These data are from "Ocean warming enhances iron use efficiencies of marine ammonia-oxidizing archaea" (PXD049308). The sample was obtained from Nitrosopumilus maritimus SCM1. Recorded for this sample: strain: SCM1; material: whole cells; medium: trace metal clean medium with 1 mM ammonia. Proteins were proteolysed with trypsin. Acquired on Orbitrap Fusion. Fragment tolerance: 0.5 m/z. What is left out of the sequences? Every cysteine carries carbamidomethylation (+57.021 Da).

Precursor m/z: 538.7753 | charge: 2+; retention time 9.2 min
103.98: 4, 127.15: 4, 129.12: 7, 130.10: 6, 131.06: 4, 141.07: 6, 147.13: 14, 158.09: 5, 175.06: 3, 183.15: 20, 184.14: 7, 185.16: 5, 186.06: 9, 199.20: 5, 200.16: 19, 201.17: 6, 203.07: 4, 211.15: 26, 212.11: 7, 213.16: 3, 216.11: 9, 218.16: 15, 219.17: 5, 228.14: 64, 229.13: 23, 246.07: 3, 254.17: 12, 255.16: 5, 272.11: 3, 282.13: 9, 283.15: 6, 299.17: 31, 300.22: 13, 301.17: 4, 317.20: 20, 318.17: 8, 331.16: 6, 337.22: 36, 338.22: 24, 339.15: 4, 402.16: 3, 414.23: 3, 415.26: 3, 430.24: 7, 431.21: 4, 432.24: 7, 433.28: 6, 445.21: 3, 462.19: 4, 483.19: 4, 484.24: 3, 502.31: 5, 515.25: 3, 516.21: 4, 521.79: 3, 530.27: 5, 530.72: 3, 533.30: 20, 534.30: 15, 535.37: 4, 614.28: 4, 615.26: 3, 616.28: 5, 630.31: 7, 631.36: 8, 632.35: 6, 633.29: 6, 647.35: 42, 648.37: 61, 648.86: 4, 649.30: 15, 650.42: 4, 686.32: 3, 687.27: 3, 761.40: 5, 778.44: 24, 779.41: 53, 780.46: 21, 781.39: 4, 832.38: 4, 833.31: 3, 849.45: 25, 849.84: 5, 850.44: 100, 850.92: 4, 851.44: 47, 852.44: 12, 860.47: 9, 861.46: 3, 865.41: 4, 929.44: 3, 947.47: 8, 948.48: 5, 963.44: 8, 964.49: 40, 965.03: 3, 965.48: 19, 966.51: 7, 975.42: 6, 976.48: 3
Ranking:
1. LNAMNTDVAK: 0.99
Modified residues: none | Precursor mass error: +2.6 ppm | Cleavages seen: 9 of 9 | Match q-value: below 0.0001 | Neutral mass: 1075.536 Da | Order not fixed by the main ion series: none
Peak assignments: b2 = 228.14; y6 = 647.35; b3 = 299.17; b2-17 = 211.15; y8 = 849.45; y7 = 778.44; y3 = 317.20; y5 = 533.30; a2 or y2-18 = 200.16; y2 = 218.16; y1 = 147.13; b3-17 = 282.13; y9 = 963.44; y6-17 = 630.31; y4 = 432.24; y1-18 = 129.12; b4 = 430.24; y7-17 = 761.40; y8-17 = 832.38; immonium M = 103.98; a4 = 402.16; y4-18 = 414.23; y5-18 = 515.25